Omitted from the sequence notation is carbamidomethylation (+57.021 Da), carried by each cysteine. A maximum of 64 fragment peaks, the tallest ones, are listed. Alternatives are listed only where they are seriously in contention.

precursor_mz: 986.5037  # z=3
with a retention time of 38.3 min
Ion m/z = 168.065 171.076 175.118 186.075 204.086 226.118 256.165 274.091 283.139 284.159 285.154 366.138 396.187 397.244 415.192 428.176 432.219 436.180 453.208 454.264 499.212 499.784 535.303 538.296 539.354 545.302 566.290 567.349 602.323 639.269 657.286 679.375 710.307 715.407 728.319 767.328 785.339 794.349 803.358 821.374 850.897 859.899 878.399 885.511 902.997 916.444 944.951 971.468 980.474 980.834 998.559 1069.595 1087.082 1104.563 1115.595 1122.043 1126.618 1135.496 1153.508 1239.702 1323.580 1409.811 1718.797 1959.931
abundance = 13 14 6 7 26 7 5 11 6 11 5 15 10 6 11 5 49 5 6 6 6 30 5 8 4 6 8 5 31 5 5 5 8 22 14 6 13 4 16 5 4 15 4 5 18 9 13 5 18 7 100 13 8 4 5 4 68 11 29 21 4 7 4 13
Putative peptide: [+42.0106]-MDMKPLVVLGLPAPTAPSGCLSFWEAK
Certainty: 45%
Other candidates: EKGISSLFLSLLTETSETRTSYHSDR (confidence 10%)
The evidence is split between these peptides.
Observed mass: 2956.489 Da
Peak labels, assuming the first:
* 1718.797 = y16
* 859.899 = y16++
* 916.444 = y17++
* 944.951 = y18++
* 1069.595 = b9
* 535.303 = b9++
* 1126.618 = b10
* 1239.702 = b11
* 432.219 = y7-NH3++
* 850.897 = y16-H2O++
* 1087.082 = b21-H2O++
* 980.834 = precursor-NH3+++

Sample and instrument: Protease for the digest: trypsin. The fragmentation method was HCD.